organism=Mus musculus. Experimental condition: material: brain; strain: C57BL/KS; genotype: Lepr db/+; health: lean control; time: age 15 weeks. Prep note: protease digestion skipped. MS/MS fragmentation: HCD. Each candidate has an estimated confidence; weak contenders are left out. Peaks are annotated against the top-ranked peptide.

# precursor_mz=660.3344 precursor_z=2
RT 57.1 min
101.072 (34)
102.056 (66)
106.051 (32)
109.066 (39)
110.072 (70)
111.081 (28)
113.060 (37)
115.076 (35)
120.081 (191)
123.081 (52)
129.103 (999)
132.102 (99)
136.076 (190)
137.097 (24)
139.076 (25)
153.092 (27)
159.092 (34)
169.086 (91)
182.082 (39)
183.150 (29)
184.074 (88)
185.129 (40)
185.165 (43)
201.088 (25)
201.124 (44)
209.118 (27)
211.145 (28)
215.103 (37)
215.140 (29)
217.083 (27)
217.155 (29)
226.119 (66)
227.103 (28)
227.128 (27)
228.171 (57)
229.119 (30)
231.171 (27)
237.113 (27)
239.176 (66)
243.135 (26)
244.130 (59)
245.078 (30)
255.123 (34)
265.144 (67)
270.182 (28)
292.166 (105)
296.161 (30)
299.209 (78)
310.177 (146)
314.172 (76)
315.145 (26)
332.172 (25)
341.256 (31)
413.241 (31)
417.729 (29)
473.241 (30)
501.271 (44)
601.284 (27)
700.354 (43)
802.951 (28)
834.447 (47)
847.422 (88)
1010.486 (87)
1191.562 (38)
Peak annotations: 102.056 -> E immonium; 120.081 -> F immonium; 136.076 -> Y immonium; 182.082 -> y1; 226.119 -> b2-H2O; 227.103 -> b2-NH3; 244.130 -> b2; 292.166 -> y2-H2O; 310.177 -> y2; 473.241 -> y3; 601.284 -> b5; 700.354 -> b6; 847.422 -> b7; 1010.486 -> b8; 1191.562 -> y9
Top hit: KDIEDVFYKY
ID confidence: 99%
Calculated mass: 1318.6445 Da
Bond coverage: 7 of 9
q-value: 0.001
Measured neutral mass: 1318.654 Da
Residues the ladder does not order: I3-D5